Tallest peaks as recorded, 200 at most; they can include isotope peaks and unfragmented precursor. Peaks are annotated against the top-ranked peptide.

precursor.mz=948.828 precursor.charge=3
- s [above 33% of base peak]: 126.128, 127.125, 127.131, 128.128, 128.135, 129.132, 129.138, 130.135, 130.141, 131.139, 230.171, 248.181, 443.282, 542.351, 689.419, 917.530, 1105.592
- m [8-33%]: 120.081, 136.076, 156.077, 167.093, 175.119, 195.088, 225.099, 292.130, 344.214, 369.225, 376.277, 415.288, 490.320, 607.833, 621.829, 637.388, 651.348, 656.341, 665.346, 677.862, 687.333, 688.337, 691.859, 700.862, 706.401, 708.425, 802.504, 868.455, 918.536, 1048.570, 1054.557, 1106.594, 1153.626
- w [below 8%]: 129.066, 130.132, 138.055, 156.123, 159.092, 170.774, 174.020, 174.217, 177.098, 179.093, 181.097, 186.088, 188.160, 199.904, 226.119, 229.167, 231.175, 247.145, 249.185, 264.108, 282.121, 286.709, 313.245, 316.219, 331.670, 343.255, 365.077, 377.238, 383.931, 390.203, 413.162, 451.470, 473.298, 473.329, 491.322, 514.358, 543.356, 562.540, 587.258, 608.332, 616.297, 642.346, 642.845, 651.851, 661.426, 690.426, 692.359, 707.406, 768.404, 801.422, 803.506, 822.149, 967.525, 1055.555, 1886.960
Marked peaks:
376.277  y1 +K(+229.16)
490.320  y2 +N
637.388  y3 +F
708.425  y4 +A
868.455  y5 +C(+57.02)
967.525  y6 +V
1054.557  y7 +S
1153.626  y8 +V
344.214  b1 +(+229.16)-N
443.282  b2 +V
542.351  b3 +V
689.419  b4 +F
802.504  b5 +I
917.530  b6 +D
1048.570  b7 +M
1105.592  b8 +G
621.829  b9++ +H
665.346  b10++ +S
700.862  b11++ +A
473.298  y2-NH3
656.341  b10-H2O++
691.859  b11-H2O++
316.219  a1
415.288  a2
514.358  a3
661.426  a4
167.093  int(GH-CO)
195.088  int(GH)
225.099  int(HS)
247.145  int(VF)
264.108  int(GHS-H2O)
282.121  int(GHS)
292.130  int(YQ)
413.162  int(MGHS)
120.081  imm. F
136.076  imm. Y
230.171  intact tag
126.128  tag reporter
127.125  tag reporter
127.131  tag reporter
128.128  tag reporter
128.135  tag reporter
129.132  tag reporter
129.138  tag reporter
130.132  tag reporter
130.135  tag reporter
130.141  tag reporter
131.139  tag reporter
231.175  intact tag iso1
491.322  y2 iso1
543.356  b3 iso1
690.426  b4 iso1
692.359  b11-H2O++ iso1
803.506  b5 iso1
918.536  b6 iso1
1055.555  y7 iso1
1106.594  b8 iso1
Best hit: (+229.16)-NVVFIDMGHSAYQVSVC(+57.02)AFNK(+229.16)
Certainty: 99%
Not ruled out: -
PTMs: a TMT 6/10/11-plex tag on the N-terminus, carbamidomethylation on C17 and a TMT 6/10/11-plex tag on K21
Elemental formula: C122[13C]8H200N30[15N]2O35S2
Monoisotopic mass: 2843.4504 Da
Bond coverage: 19 of 20
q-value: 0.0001
Taxon: Mus musculus

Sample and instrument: The sample was prepared from Mus musculus. Recorded for this sample: material: spinal cord, Triton X-100 insoluble fraction; extract: 0.5% Triton X-100 insoluble fraction. Cleavage enzyme: trypsin. Spectra were acquired on Orbitrap Fusion Lumos.